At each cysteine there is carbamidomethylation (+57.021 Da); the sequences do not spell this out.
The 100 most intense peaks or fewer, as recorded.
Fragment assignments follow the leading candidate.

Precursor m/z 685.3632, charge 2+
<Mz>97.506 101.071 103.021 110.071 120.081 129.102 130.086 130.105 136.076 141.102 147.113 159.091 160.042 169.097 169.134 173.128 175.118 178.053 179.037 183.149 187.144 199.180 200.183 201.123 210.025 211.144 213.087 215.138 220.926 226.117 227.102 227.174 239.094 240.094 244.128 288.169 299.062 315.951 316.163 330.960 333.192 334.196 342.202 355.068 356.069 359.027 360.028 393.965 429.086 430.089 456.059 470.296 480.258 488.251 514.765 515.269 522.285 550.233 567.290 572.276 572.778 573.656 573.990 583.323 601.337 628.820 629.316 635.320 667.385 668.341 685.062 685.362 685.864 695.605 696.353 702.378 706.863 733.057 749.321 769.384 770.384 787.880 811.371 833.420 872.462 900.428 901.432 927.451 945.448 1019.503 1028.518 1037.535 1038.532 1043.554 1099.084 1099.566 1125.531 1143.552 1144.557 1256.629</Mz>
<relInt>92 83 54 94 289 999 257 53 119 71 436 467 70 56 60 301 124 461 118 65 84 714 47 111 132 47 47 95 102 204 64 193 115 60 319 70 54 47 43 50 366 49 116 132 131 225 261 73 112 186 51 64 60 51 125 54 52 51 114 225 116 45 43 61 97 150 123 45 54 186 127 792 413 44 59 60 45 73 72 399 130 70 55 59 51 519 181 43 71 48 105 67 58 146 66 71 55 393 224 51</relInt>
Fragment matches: 147.113: y1, 333.192: y2, 480.258: y3, 567.290: y4, 668.341: y5, 769.384: y6, 900.428: y7, 1028.518: y8, 514.765: y8(2+), 1143.552: y9, 572.276: y9(2+), 1256.629: y10, 628.820: y10(2+), 227.174: b2, 342.202: b3, 470.296: b4, 601.337: b5, 702.378: b6, 1037.535: b9, 129.102: y1-H2O, 130.086: y1-NH3, 316.163: y2-NH3, 1125.531: y9-H2O, 583.323: b5-H2O, 872.462: b8-H2O, 199.180: a2, 685.362: p(2+), 244.128: int. DK, 488.251: int. LDKM, 120.081: imm(F), 159.091: imm(W), 130.105: y1-H2O M+1, 200.183: a2 M+1, 334.196: y2 M+1, 515.269: y8(2+) M+1, 572.778: y9(2+) M+1, 629.316: y10(2+) M+1, 685.864: p(2+) M+1, 770.384: y6 M+1, 901.432: y7 M+1, 1038.532: b9 M+1, 1144.557: y9 M+1
Candidates:
1. LLDKMTTSFWK: 0.99
Formula: C64H100N14O17S
Calculated monoisotopic mass: 1368.7112 Da
Bond coverage: 10 of 10
Observed mass: 1368.712 Da
Order taken from the database: none

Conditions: The study covers Homo sapiens and Mus musculus. The digest was prepared with trypsin. Measurements were performed with Q Exactive as the instrument.